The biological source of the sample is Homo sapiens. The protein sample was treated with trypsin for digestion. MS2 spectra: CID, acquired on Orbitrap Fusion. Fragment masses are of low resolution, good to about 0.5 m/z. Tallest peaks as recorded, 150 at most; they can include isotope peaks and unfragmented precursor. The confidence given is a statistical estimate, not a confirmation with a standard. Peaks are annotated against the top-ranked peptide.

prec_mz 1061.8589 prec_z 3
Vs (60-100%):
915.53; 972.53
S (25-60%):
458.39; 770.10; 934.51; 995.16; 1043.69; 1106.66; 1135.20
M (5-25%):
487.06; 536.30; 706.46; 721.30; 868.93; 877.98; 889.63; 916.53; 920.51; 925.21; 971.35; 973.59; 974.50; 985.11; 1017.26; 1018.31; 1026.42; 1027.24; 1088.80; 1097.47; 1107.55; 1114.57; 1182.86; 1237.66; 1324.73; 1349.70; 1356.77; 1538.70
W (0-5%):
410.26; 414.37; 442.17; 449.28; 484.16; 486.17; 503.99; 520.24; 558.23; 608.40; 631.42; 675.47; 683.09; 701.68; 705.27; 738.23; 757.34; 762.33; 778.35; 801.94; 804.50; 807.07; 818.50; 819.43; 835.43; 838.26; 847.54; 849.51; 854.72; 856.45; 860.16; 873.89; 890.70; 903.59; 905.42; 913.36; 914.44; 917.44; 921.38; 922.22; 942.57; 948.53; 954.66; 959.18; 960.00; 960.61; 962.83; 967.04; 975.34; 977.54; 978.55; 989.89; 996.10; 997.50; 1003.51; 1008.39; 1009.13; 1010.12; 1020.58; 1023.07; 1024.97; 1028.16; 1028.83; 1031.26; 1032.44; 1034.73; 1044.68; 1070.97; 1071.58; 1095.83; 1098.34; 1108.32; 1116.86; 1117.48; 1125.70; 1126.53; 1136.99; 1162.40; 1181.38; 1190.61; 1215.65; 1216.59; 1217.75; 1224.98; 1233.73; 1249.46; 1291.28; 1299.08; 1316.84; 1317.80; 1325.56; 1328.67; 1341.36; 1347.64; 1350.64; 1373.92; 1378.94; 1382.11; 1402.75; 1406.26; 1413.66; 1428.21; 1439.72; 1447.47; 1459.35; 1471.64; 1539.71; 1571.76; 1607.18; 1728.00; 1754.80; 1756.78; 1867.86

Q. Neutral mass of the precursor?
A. 3182.555 Da, the result of (m/z minus 1.00728) times 3.

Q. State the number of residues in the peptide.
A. Residue count: 27.

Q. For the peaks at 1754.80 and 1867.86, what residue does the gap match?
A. Gap: 113.06 | Match: leucine or isoleucine (L/I) | Residue mass: 113.08

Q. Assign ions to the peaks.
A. 536.30 (y2 +C(+57.02)K(+229.16)) | 818.50 (y5 +PGQ) | 915.53 (y6 +P) | 458.39 (y6 2+) | 972.53 (y7 +G) | 1043.69 (y8 +A) | 1114.57 (y9 +A) | 414.37 (b2 +(+229.16)-AL) | 920.51 (b7) | 977.54 (b8 +G) | 1237.66 (b10 +PY) | 1439.72 (b12 +SD) | 1538.70 (b13 +V) | 770.10 (b13 2+) | 1754.80 (b15 +SE) | 877.98 (b15 2+) | 1867.86 (b16 +I) | 934.51 (b16 2+) | 985.11 (b17 2+ +T) | 1106.66 (b20 2+ +TAA) | 1135.20 (b21 2+ +G) | 868.93 (b15-H2O 2+) | 1026.42 (b18-H2O 2+ or y8-NH3) | 1097.47 (b20-H2O 2+ or y9-NH3) | 1324.73 (b11 or b25 2+) | 819.43 (y5 M+1) | 916.53 (y6 M+1) | 921.38 (b7 M+1) | 973.59 (y7 M+1) | 978.55 (b8 M+1) | 1044.68 (y8 M+1) | 1539.71 (b13 M+1)

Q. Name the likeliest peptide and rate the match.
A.
1. (+229.16)-ALNDGGYGPYSDVSEITTAAGPPGQC(+57.02)K(+229.16) (99%)

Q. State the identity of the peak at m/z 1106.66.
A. m/z: 1106.66 | Ion: b20 2+ | Description: the first 20 residues (ALNDGGYGPYSDVSEITTAA), charge 2+

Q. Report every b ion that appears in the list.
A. b2, b7, b8, b10, b12, b13, b15, b16, b17, b20 and b21.

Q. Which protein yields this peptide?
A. Fibronectin type III domain-containing protein 3B (FNDC3B, Q53EP0), residues 745 to 771.

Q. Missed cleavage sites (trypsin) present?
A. The peptide contains none.